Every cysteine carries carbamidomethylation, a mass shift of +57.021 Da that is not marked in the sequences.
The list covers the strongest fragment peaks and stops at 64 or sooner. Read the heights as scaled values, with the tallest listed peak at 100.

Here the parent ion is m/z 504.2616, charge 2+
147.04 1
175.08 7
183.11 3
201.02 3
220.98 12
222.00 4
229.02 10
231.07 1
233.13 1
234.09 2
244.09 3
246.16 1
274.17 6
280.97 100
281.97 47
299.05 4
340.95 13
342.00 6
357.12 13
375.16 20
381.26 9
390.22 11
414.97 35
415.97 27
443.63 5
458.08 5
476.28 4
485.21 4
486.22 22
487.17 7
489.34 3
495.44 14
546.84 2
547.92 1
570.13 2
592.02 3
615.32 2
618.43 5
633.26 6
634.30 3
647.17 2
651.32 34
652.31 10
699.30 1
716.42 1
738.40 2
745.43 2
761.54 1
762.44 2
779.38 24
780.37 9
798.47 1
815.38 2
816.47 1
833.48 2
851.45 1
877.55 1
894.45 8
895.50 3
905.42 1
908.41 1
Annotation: {"175.08": "y1+", "201.02": "a2+", "229.02": "b2+", "274.17": "y2+", "357.12": "b3+", "375.16": "y3+", "381.26": "y6-H2O++", "390.22": "y6++", "476.28": "a4+", "486.22": "b4-H2O+ or y4-H2O+", "495.44": "parent-H2O++", "615.32": "b5-H2O+", "633.26": "b5+", "651.32": "y5+", "652.31": "y5+ M+1", "762.44": "y6-NH3+", "779.38": "y6+", "780.37": "y6+ M+1", "815.38": "b7-H2O+", "816.47": "b7-H2O+ M+1", "894.45": "y7+", "895.50": "y7+ M+1"}
Sequence: LDQFETVR
Confidence: secure, 98%
Modified residues: none
Formula: C44H70N12O15
Monoisotopic mass: 1006.5084 Da
Explained intensity: 41%
Backbone bonds with an ion: 6 of 7
Residues whose order the peaks leave open: F4-E5

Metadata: The sample derives from Populus tremula x Populus alba. Experimental condition: strain: INRA 717-1B4; material: leaf; extract: chitin bead affinity pull-down, SDS-PAGE gel slice in-gel tryptic digest. Proteins were cut into peptides with trypsin. Tandem mass spectra were obtained on LTQ Orbitrap Velos. The fragment scans are low resolution (about ±0.5 m/z).